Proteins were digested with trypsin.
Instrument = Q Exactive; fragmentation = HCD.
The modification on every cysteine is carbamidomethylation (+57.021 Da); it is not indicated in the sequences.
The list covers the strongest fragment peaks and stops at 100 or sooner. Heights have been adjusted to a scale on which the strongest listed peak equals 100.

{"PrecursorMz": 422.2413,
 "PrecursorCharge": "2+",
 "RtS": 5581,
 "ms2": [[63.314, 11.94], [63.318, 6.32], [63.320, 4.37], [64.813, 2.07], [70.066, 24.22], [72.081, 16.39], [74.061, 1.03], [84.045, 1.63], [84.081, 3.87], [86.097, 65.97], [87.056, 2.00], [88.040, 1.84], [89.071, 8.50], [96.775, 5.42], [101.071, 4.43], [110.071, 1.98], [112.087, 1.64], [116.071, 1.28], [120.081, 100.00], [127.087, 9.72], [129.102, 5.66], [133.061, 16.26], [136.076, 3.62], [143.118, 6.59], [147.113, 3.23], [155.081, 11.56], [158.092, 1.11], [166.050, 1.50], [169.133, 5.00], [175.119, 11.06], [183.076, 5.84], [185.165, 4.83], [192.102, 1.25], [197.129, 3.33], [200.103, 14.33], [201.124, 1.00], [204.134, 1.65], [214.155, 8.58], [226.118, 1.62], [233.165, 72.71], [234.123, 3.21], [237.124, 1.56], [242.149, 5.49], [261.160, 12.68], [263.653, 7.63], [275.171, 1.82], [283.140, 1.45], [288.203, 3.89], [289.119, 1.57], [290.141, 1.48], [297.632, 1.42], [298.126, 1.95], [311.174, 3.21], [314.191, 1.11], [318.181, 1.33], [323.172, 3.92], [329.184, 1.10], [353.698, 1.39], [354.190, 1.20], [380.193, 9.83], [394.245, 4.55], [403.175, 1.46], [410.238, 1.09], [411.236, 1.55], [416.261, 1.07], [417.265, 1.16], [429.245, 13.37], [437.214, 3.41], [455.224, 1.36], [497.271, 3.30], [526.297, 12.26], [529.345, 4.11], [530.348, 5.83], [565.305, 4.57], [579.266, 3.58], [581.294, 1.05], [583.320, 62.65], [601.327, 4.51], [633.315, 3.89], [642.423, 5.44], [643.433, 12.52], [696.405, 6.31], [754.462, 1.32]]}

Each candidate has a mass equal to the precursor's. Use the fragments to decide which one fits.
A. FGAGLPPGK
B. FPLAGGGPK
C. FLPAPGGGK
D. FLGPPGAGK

It is D, FLGPPGAGK. Matching b and y ions: 3 for A, 3 for B, 8 for C and 10 for D.

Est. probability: 99%
Assignments:
147.11 y(1)
204.13 y(2)
275.17 y(3)
429.25 y(5)
526.30 y(6)
263.65 y(6)(2+)
583.32 y(7)
696.41 y(8)
261.16 b(2)
318.18 b(3)
129.10 y(1)-18
233.17 a(2)
127.09 int(GP-28)
155.08 int(GP)
226.12 int(PGA)
283.14 int(PGAG)
323.17 int(PPGA)
380.19 int(PPGAG)
70.07 immonium P
84.08 immonium K-17
86.10 immonium L/I
120.08 immonium F